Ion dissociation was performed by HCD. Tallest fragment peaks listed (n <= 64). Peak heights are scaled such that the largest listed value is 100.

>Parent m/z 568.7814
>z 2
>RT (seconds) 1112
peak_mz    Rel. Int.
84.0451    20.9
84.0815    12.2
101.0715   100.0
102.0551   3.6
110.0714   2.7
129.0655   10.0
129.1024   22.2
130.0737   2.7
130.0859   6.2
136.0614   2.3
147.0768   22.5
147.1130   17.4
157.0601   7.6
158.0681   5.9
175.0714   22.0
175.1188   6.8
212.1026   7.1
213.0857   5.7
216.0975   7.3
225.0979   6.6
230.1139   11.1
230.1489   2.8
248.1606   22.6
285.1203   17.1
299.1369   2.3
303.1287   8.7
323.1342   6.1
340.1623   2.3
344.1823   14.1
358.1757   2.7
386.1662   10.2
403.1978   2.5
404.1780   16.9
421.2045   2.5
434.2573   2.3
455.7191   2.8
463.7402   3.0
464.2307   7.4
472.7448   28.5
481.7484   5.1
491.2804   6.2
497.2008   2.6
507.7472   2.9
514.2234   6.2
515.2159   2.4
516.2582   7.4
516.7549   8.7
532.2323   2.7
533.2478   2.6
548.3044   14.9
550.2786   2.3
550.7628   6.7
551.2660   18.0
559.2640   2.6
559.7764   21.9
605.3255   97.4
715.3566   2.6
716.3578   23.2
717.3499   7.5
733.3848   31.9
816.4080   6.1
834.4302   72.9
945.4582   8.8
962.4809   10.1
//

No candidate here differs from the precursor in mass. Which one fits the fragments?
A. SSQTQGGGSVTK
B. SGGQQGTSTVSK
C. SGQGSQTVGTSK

SSQTQGGGSVTK, listed as A.

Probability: 0.99
Peak labels:
101.0715 immonium Q
605.3255 y7+
834.4302 y9+
733.3848 y8+
472.7448 y10-H2O++
716.3578 y8-NH3+
248.1606 y2+
147.0768 a2+
129.1024 y1-H2O+
175.0714 b2+
559.7764 parent-H2O++
84.0451 immonium Q-NH3
147.1130 y1+
285.1203 b3-H2O+
404.1780 b4+
548.3044 y6+
84.0815 immonium K-NH3
230.1139 int QT
386.1662 b4-H2O+
962.4809 y10+
945.4582 y10-NH3+
516.7549 y11-NH3++
303.1287 b3+
157.0601 b2-H2O+
516.2582 y11-H2O++
216.0975 int SQ
212.1026 int QT-H2O
514.2234 b5-H2O+
130.0859 y1-NH3+
491.2804 y5+
481.7484 y10++
230.1489 y2-H2O+
532.2323 b5+
434.2573 y4+